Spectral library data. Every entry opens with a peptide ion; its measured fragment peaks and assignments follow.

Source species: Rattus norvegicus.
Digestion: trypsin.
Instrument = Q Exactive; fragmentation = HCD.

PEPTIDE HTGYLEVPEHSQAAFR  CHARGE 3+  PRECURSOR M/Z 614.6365
[
147.112 ... 10;
175.119 ... 22 y1;
226.118 ... 17;
239.114 ... 26 b2;
243.134 ... 14 internal-LE;
244.165 ... 19;
287.134 ... 11 internal-SQA;
297.155 ... 12;
341.218 ... 21;
393.222 ... 6 y3;
399.702 ... 11 y7-H2O++;
408.709 ... 37 y7++;
438.271 ... 77;
440.729 ... 11;
459.198 ... 7 b4;
503.255 ... 13;
512.749 ... 7 y9-H2O++;
521.755 ... 43 y9++;
571.292 ... 16 y10++;
572.283 ... 12 b5;
592.325 ... 19 y5;
602.325 ... 10;
606.269 ... 13;
608.632 ... 18 parent-H2O+++;
609.300 ... 14;
679.352 ... 64 y6;
683.310 ... 21 b6-H2O;
701.327 ... 35 b6;
782.383 ... 16 b7-H2O;
800.392 ... 17 b7;
814.455 ... 10;
816.405 ... 30 y7;
842.509 ... 22;
843.481 ... 17;
872.474 ... 10;
945.457 ... 12 y8;
985.553 ... 11;
1008.478 ... 7 b9-H2O;
1025.485 ... 6 y9-NH3;
1042.503 ... 100 y9
]
Match probability: 0.99

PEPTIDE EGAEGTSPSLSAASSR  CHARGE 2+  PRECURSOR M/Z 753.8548
[
175.118 ... 3 y1;
187.071 ... 11 b2;
201.086 ... 10 internal-AE;
212.103 ... 7;
240.097 ... 4 b3-H2O;
258.107 ... 12 b3;
339.127 ... 3;
349.181 ... 4 y3;
369.139 ... 4 b4-H2O;
420.219 ... 9 y4;
438.230 ... 4 y9++;
474.229 ... 3 y5-NH3;
491.256 ... 9 y5;
509.197 ... 3;
527.206 ... 3 b6-H2O;
568.235 ... 3;
578.289 ... 15 y6;
588.785 ... 3;
596.224 ... 3;
614.236 ... 4 b7-H2O;
637.679 ... 3;
690.291 ... 40;
727.328 ... 5;
742.458 ... 5;
745.339 ... 6 parent-NH3++;
745.452 ... 14;
745.829 ... 10;
764.435 ... 10;
778.398 ... 10 y8;
831.446 ... 4;
857.443 ... 4 y9-H2O;
875.457 ... 100 y9;
962.485 ... 49 y10;
1002.485 ... 4;
1063.529 ... 11 y11;
1102.535 ... 3 y12-H2O;
1120.555 ... 40 y12;
1231.604 ... 4;
1249.576 ... 4;
1250.595 ... 3
]
Match probability: 0.99

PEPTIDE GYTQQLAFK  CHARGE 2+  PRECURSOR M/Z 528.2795
[
147.113 ... 32 y1;
159.091 ... 9;
169.133 ... 37;
175.119 ... 10;
193.097 ... 100 a2;
212.102 ... 11 internal-TQ-H2O;
215.139 ... 6;
217.137 ... 27;
221.092 ... 20 b2;
230.113 ... 16 internal-TQ;
240.097 ... 7;
244.165 ... 6;
245.131 ... 9;
246.180 ... 13;
283.128 ... 8;
284.160 ... 6;
292.129 ... 6;
294.181 ... 33 y2;
313.187 ... 8 internal-QLA;
341.218 ... 14;
353.179 ... 11;
358.173 ... 13 internal-TQQ;
365.218 ... 24 y3;
379.196 ... 11;
388.229 ... 15;
424.219 ... 7;
438.271 ... 15;
478.301 ... 19 y4;
501.317 ... 8;
567.279 ... 10;
588.348 ... 35;
590.337 ... 7;
606.359 ... 23 y5;
680.358 ... 7;
717.392 ... 28 y6-NH3;
734.420 ... 19 y6;
809.404 ... 13;
814.474 ... 6;
818.441 ... 6 y7-NH3;
835.466 ... 45 y7
]
Match probability: 0.99

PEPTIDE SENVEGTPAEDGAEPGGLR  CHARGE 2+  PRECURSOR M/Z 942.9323
[
175.119 ... 5 y1;
186.124 ... 9 internal-NV-CO;
189.087 ... 4 a2;
214.118 ... 5 internal-NV;
217.081 ... 15 b2;
298.139 ... 3 internal-PAE;
331.124 ... 28 b3;
343.160 ... 5 internal-ENV;
402.197 ... 11 a4;
413.163 ... 4 b4-NH3;
414.271 ... 5;
430.192 ... 10 b4;
482.272 ... 4 y5-NH3;
499.298 ... 45 y5;
541.223 ... 4 b5-H2O;
559.234 ... 4 b5;
584.781 ... 4 y12++;
628.342 ... 6 y6;
681.283 ... 4;
682.274 ... 4;
699.283 ... 7;
717.303 ... 5 b7;
756.398 ... 29 y8;
825.391 ... 7;
832.484 ... 3;
871.427 ... 12 y9;
931.507 ... 31;
953.490 ... 27;
1000.463 ... 7 y10;
1071.506 ... 5 y11;
1139.518 ... 5;
1151.536 ... 3 y12-NH3;
1157.521 ... 17;
1168.556 ... 100 y12;
1269.602 ... 6 y13;
1308.611 ... 5 y14-H2O;
1326.624 ... 30 y14;
1437.654 ... 6 y15-H2O;
1438.664 ... 6 y15-H2O isotope;
1455.669 ... 22 y15
]
Match probability: 0.99